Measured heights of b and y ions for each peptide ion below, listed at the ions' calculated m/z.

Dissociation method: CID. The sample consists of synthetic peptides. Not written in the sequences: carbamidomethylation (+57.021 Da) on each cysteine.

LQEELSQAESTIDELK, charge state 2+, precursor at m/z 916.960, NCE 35
-----
- 260.197   2% y2
- 371.193   11% b3
- 389.239   5% y3
- 500.235   11% b4
- 504.266   27% y4
- 567.288   1% y10++
- 610.804   1% y11++
- 613.319   18% b5
- 617.350   14% y5
- 667.346   2% y12++
- 700.351   9% b6
- 718.398   21% y6
- 731.867   1% y13++
- 796.388   12% y14++
- 805.430   64% y7
- 828.410   18% b7
- 860.418   5% y15++
- 899.447   50% b8
- 934.473   52% y8
- 1005.510   85% y9
- 1028.490   24% b9
- 1115.521   12% b10
- 1133.568   35% y10
- 1216.569   4% b11
- 1220.600   100% y11
- 1329.653   8% b12
- 1333.685   27% y12
- 1444.680   8% b13
- 1462.727   15% y13
- 1573.723   10% b14
- 1591.770   26% y14
- 1686.807   6% b15
- 1719.828   1% y15
-----

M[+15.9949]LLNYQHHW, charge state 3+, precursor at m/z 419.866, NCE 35
-----
- 205.097   36% y1
- 240.111   4% y3++
- 261.127   5% b2
- 304.140   5% y4++
- 342.156   6% y2
- 374.211   18% b3
- 385.672   9% y5++
- 442.694   33% y6++
- 458.721   2% b7++
- 479.215   10% y3
- 488.254   3% b4
- 499.236   100% y7++
- 555.778   31% y8++
- 607.274   3% y4
- 651.317   4% b5
- 770.337   1% y5
- 779.376   1% b6
- 884.380   1% y6
- 916.435   1% b7
-----

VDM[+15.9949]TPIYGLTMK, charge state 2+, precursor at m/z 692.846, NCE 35
-----
- 215.103   1% b2
- 278.153   2% y2
- 362.138   7% b3
- 379.201   10% y3
- 413.231   1% y7++
- 463.186   16% b4
- 492.285   3% y4
- 512.281   1% y9++
- 549.307   21% y5
- 560.238   1% b5
- 585.799   15% y10++
- 643.312   13% y11++
- 673.323   6% b6
- 712.370   19% y6
- 825.454   3% y7
- 836.386   7% b7
- 893.407   3% b8
- 922.507   100% y8
- 1006.491   9% b9
- 1023.554   27% y9
- 1107.539   2% b10
- 1170.590   4% y10
- 1238.580   4% b11
- 1285.617   1% y11
-----

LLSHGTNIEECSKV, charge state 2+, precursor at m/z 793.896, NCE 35
-----
- 227.175   1% b2
- 246.181   3% y2
- 314.207   1% b3
- 333.213   7% y3
- 362.193   1% b7++
- 451.266   10% b4
- 483.256   2% b9++
- 489.732   1% y8++
- 493.244   17% y4
- 508.288   6% b5
- 540.255   1% y9++
- 547.777   2% b10++
- 609.336   6% b6
- 622.286   27% y5
- 637.296   54% y11++
- 680.812   100% y12++
- 723.378   13% b7
- 735.356   26% b13++
- 737.354   16% y13++
- 751.329   22% y6
- 836.462   25% b8
- 864.413   8% y7
- 965.505   27% b9
- 978.456   15% y8
- 1079.504   16% y9
- 1094.548   33% b10
- 1136.525   61% y10
- 1254.578   20% b11
- 1273.584   7% y11
- 1341.610   23% b12
- 1360.616   10% y12
- 1469.705   1% b13
- 1473.700   1% y13
-----